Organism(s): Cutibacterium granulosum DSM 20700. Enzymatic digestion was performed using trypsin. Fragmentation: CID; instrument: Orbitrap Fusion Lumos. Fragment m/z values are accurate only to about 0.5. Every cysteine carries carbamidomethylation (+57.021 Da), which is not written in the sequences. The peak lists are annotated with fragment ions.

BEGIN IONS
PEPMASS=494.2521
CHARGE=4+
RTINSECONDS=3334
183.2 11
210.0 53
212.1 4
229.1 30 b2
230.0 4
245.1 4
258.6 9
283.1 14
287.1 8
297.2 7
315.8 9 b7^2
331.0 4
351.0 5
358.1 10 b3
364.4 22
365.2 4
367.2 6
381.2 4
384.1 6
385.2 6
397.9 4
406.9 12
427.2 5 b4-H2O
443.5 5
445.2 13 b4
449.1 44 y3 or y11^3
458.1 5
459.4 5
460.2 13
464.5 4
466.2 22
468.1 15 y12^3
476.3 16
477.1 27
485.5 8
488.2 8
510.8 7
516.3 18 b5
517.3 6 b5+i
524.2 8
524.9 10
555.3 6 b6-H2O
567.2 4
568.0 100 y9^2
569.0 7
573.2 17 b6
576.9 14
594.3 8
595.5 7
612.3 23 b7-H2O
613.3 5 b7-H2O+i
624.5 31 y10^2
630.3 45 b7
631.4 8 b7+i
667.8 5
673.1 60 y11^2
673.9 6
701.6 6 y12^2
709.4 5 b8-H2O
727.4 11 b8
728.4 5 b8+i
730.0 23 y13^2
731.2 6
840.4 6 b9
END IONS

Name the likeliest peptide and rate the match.
IDESAGGPISEWILGHHR
Est. probability: 99%
Could also be: -